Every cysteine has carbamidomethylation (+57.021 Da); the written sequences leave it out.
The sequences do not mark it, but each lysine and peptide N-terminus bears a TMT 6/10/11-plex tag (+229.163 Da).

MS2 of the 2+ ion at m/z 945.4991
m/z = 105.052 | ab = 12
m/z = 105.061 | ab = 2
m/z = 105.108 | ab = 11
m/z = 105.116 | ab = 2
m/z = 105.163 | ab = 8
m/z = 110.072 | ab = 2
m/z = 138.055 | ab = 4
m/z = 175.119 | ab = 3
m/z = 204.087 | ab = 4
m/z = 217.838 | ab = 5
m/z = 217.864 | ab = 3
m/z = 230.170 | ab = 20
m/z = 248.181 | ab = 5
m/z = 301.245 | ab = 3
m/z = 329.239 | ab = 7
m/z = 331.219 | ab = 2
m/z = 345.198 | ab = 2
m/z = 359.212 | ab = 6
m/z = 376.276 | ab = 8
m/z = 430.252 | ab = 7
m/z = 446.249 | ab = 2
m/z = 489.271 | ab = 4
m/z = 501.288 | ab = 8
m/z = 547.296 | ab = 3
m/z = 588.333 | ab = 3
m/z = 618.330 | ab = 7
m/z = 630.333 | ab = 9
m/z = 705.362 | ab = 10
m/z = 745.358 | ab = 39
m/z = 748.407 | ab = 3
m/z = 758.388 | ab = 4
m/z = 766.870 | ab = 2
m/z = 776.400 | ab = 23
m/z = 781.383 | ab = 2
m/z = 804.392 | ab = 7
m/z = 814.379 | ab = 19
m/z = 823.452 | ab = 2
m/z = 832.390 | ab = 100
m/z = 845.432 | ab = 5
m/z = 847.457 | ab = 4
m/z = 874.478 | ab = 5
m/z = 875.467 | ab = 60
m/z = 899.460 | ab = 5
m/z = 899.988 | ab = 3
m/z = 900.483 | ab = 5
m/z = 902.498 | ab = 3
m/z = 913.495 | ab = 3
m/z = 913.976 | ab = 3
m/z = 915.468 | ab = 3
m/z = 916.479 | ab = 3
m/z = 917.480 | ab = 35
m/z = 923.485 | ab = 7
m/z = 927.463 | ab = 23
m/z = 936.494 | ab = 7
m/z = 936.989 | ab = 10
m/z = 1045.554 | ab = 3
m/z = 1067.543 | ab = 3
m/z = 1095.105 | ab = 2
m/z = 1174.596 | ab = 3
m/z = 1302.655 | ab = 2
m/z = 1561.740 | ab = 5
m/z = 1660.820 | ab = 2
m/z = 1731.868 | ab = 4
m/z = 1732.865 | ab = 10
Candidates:
- VCVQTVESGAMTK with a sodium ion in place of a proton (+21.982 Da); the site is not settled [toss-up, 40%]
Peak annotations:
376.28 → y1
823.45 → y6
1174.60 → y9
1302.66 → y10
1561.74 → y12
781.38 → y12++
329.24 → b1
489.27 → b2
588.33 → b3
1067.54 → b7
301.25 → a1
936.49 → parent-H2O++
936.99 → parent-NH3++
230.17 → cleaved tag

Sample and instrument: Sample: Rattus norvegicus. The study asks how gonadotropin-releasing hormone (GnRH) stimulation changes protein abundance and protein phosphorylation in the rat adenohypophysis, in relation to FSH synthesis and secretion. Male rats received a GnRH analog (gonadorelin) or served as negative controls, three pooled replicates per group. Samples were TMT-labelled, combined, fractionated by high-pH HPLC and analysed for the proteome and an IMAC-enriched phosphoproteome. The proteins were cleaved with trypsin. Mass spectrometer Q Exactive HF, fragmentation HCD.